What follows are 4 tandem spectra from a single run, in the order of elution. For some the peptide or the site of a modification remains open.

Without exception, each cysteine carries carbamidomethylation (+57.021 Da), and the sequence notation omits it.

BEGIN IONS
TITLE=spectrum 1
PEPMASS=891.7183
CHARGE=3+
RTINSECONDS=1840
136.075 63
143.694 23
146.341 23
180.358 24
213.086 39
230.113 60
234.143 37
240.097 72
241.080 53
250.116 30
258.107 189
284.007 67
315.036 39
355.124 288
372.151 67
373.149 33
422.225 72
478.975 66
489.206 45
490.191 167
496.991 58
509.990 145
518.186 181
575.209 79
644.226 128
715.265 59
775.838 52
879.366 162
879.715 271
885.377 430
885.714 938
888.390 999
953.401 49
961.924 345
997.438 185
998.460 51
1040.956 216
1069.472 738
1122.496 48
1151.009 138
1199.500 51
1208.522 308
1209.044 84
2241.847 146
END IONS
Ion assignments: 234.143 (y2); 422.225 (y4); 775.838 (y14²⁺); 888.390 (y16²⁺); 961.924 (y17²⁺); 997.438 (y18²⁺); 1040.956 (y19²⁺); 1069.472 (y20²⁺); 1151.009 (y21²⁺); 258.107 (b2); 372.151 (b3); 1122.496 (b10); 953.401 (y17-NH3²⁺); 1199.500 (y22-NH3²⁺); 240.097 (b2-H2O); 241.080 (b2-NH3); 355.124 (b3-NH3); 518.186 (b4-NH3); 575.209 (b5-NH3); 879.366 (b8-H2O); 230.113 (a2); 885.377 (p-H2O³⁺); 885.714 (p-NH3³⁺); 136.075 (immonium Y)
Leading candidate: QENYGSAFPQGGENRNENEESTSK via the M+1 peak - probable, 90%
Calculated mass: 2671.1382 Da | Share of listed intensity explained: 75% | Protein: Zinc finger protein with KRAB and SCAN domains 1 (ZKSCAN1, P17029)

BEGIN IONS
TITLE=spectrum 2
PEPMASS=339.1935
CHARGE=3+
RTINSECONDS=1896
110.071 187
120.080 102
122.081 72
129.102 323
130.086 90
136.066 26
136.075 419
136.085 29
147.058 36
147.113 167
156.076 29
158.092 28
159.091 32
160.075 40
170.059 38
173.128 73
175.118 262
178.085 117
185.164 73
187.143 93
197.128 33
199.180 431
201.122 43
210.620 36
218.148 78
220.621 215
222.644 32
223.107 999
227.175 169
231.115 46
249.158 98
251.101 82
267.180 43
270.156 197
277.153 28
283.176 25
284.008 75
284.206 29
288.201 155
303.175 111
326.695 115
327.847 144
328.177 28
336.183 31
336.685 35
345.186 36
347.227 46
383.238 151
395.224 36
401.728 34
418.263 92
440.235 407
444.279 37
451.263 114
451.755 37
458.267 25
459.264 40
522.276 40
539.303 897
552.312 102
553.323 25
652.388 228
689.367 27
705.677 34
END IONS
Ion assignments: 175.118 (y1); 303.175 (y2); 440.235 (y3); 220.621 (y3²⁺); 539.303 (y4); 270.156 (y4²⁺); 652.388 (y5); 326.695 (y5²⁺); 383.238 (y6²⁺); 251.101 (b2); 158.092 (y1-NH3); 522.276 (y4-NH3); 459.264 (b4-H2O); 223.107 (a2); 199.180 (internal LI-CO); 227.175 (internal LI); 249.158 (internal YL-CO); 277.153 (internal YL); 110.071 (immonium H); 136.075 (immonium Y)
Leading candidate: SYLIVHQR - probable, 90% or SYLLVHQR - unlikely, 5%
Calculated mass: 1014.5611 Da | Share of listed intensity explained: 64%

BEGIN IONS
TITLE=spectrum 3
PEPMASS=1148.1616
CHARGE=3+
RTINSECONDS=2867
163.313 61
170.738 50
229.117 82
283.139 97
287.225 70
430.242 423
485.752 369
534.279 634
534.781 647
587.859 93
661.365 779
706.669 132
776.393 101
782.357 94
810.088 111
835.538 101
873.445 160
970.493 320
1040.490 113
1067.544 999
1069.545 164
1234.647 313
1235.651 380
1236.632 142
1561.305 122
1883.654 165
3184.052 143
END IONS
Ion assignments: 661.365 (y5); 776.393 (y6); 873.445 (y7); 970.493 (y8); 485.752 (y8²⁺); 1067.544 (y9); 534.279 (y9²⁺); 229.117 (b2); 534.781 (y9²⁺ iso1)
Leading candidate: VEEEDEEDHMWGQDSTLQDTPPPDPEIFR via the M+1 peak - possible, 60%

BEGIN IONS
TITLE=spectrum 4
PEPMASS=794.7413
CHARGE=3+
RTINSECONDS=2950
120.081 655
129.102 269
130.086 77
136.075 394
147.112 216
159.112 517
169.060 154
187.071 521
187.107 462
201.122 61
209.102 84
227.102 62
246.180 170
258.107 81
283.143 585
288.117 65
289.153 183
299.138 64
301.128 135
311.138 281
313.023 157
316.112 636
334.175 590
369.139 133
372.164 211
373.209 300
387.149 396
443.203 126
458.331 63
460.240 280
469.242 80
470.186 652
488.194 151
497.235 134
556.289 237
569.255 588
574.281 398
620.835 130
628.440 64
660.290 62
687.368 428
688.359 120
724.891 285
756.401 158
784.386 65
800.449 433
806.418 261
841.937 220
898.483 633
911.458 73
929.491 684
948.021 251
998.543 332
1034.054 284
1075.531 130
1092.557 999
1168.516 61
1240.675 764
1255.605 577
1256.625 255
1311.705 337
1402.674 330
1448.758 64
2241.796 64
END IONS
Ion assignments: 147.112 (y1); 246.180 (y2); 458.331 (y4); 628.440 (y6); 1240.675 (y11); 620.835 (y11²⁺); 1311.705 (y12); 1448.758 (y13); 724.891 (y13²⁺); 806.418 (y14²⁺); 841.937 (y15²⁺); 898.483 (y16²⁺); 948.021 (y17²⁺); 998.543 (y18²⁺); 1034.054 (y19²⁺); 187.071 (b2); 316.112 (b3); 387.149 (b4); 488.194 (b5); 129.102 (y1-H2O); 130.086 (y1-NH3); 169.060 (b2-H2O); 369.139 (b4-H2O); 470.186 (b5-H2O); 569.255 (b6-H2O); 288.117 (a3); 201.122 (internal TV); 209.102 (internal HA); 227.102 (internal PE); 258.107 (internal EQ); 301.128 (internal YH); 372.164 (internal AYH); 443.203 (internal AYHA); 136.075 (immonium Y)
Leading candidate: (+42.01)-SGEATVLAYHAPEEQEGLLVVK - confident, 99%
Calculated mass: 2381.2115 Da | Share of listed intensity explained: 49% | Protein: Zinc finger and SCAN domain-containing protein 30 (ZSCAN30, Q86W11)

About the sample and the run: Material from Homo sapiens was analysed. Proteolysis: trypsin. Fragment ions were generated by HCD.